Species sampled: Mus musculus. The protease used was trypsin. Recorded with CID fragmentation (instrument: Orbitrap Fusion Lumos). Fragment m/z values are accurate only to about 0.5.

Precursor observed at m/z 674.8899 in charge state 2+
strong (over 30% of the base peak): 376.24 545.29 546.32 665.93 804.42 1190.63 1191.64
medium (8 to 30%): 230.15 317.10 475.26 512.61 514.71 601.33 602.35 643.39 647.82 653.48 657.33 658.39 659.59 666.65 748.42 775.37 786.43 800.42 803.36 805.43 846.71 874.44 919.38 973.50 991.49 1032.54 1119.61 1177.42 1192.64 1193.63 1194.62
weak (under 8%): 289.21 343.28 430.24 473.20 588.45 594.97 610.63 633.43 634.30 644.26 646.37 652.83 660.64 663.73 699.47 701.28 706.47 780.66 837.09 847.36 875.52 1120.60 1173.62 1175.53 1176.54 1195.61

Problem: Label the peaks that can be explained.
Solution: b3 (545.29), y5 (804.42), parent-H2O(2+) (665.93), y1 (376.24), b7 (973.50), b5 (803.36), b6 (874.44), y6 (919.38), y2 (475.26), y5 13C (805.43), y7 (1032.54), y5-H2O (786.43), b1 (317.10), a5 (775.37), a4 (646.37), b6 13C (875.52), b2 (430.24), a1 (289.21)

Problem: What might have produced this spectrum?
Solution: [+229.1629]-SLDEEAVK[+229.1629], 0.99